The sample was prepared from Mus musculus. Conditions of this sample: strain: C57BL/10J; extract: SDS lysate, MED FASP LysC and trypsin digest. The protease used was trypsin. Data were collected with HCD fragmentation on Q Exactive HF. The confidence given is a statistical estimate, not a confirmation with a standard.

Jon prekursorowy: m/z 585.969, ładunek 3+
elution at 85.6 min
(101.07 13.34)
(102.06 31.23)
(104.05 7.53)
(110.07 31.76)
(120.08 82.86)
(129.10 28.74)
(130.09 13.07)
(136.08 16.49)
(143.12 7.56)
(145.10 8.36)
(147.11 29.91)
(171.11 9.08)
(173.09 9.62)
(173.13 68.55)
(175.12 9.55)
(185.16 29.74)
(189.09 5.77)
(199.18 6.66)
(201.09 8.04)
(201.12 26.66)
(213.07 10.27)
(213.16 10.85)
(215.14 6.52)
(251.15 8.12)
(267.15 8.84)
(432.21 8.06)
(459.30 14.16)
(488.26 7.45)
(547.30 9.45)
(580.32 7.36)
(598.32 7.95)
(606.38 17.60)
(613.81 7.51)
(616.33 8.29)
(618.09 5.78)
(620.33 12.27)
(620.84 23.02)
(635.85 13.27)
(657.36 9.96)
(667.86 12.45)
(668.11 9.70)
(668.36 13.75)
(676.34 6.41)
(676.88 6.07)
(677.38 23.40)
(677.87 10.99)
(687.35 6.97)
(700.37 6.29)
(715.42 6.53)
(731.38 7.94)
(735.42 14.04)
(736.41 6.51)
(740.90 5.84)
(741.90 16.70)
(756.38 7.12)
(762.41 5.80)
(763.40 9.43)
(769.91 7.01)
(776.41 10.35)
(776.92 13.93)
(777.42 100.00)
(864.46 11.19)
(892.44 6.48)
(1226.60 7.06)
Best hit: FFHLAFEEEFGRVK (near certain, 99%)
PTMs: none
Theoretical neutral mass: 1754.8780 Da
Share of listed intensity explained: 35%
Cleavages seen: 9 of 13
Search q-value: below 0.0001
Protein match: Eukaryotic translation initiation factor 3 subunit I (Eif3i, Q9QZD9)
Protein positions: 269-282
Taxon: Mus musculus
Order taken from the database: L4-A5, G11-V13
Annotation: 120.08 Imm-F; 110.07 Imm-H; 102.06 Imm-E; 147.11 y1; 129.10 y1-H2O; 606.38 y5; 459.30 y4; 735.42 y6; 130.09 y1-NH3; 864.46 y7; 763.40 b6; 267.15 a2; 616.33 b5; 432.21 b3; 598.32 b5-H2O; 731.38 y12^2; 488.26 y8-H2O^2; 892.44 b7